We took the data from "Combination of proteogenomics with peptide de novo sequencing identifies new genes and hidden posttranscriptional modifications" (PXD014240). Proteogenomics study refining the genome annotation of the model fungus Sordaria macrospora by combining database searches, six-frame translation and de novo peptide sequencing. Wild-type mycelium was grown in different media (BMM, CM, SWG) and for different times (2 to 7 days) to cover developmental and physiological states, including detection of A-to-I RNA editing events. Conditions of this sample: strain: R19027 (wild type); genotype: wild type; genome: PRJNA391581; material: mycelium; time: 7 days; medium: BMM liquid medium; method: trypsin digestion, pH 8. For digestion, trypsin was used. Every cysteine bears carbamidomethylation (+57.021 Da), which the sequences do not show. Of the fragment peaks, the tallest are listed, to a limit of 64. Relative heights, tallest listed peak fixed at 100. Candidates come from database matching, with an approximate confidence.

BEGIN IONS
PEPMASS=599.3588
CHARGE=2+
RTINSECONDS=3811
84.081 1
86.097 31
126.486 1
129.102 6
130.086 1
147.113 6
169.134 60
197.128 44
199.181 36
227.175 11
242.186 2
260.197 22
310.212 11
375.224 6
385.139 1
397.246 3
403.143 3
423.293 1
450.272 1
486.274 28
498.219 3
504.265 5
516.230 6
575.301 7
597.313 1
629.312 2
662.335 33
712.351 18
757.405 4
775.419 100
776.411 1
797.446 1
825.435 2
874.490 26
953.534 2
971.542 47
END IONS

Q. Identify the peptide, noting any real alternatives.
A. LLPVLSAEDLK
Match confidence: almost certain, 99%

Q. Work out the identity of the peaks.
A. 775.419 (y7); 169.134 (int. PV-CO); 971.542 (y9); 197.128 (int. PV); 199.181 (a2); 662.335 (y6); 86.097 (immonium L/I); 486.274 (y9^2); 874.490 (y8); 260.197 (y2); 227.175 (b2); 310.212 (int. LPV); 575.301 (y5); 147.113 (y1); 375.224 (y3); 129.102 (y1-H2O); 504.265 (y4); 757.405 (y7-H2O); 397.246 (int. PVLS); 403.143 (int. SAED); 953.534 (y9-H2O); 242.186 (y2-H2O); 423.293 (b4); 130.086 (y1-NH3); 84.081 (immonium K-NH3)

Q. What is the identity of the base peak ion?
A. Ion: y7. m/z: 775.419. Corresponds to the last 7 residues (LSAEDLK), charge 1+.